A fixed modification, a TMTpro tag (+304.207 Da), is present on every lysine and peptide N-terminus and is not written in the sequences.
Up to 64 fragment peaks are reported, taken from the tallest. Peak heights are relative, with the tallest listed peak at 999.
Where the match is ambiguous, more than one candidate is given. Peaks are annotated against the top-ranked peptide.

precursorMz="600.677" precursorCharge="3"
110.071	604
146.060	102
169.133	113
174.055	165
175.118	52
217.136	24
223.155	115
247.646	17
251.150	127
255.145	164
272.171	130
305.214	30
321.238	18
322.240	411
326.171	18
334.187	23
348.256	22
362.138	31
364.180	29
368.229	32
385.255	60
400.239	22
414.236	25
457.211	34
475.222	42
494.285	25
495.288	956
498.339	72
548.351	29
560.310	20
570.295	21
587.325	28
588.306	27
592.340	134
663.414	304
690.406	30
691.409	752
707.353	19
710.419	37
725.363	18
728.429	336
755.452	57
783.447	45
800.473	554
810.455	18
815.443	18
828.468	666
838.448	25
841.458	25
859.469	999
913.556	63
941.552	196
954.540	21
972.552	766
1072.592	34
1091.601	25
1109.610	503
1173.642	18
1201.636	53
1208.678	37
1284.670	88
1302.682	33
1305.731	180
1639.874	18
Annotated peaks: 175.118: y1 +R, 272.171: y2 +P, 385.255: y3 +L, 498.339: y4 +L, 728.429: y6 +ET, 859.469: y7 +M, 972.552: y8 +L, 1109.610: y9 +H, 1208.678: y10 +V, 1305.731: y11 +P, 495.288: b1 +W(+3.99), 592.340: b2 +P, 691.409: b3 +V, 828.468: b4 +H, 941.552: b5 +L, 1072.592: b6 +M, 1201.636: b7 +E, 1302.682: b8 +T, 255.145: y2-NH3, 368.229: y3-NH3, 710.419: y6-H2O, 841.458: y7-H2O, 954.540: y8-H2O, 1091.601: y9-H2O, 810.455: b4-H2O, 1284.670: b8-H2O, 663.414: a3, 800.473: a4, 913.556: a5, 1173.642: a7, 223.155: internal HL-CO, 251.150: internal HL, 334.187: internal PVH, 362.138: internal MET, 475.222: internal LMET, 707.353: internal PVHLME, 110.071: imm H, 305.214: whole tag
Putative IDs: {"W(+3.99)PVHLMETLLPR": "90%"}
Monoisotopic mass: 1799.0089 Da
Cleavages seen: 11 of 11
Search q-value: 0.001
Taxon: Mus musculus
Measured neutral mass: 1799.009 Da
Order not shown by the fragments: none

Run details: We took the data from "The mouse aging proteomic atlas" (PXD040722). Sampled organism(s): Mus musculus. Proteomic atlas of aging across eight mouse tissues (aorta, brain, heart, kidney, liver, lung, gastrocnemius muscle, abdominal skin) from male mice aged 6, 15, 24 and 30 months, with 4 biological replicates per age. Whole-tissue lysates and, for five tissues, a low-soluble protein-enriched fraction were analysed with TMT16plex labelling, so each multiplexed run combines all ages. Experimental condition: strain: C57BL/6J; genotype: wild type; mixed in run: ages 6, 15, 24 and 30 months. Enzyme: trypsin. Spectrometer: Orbitrap Fusion Lumos.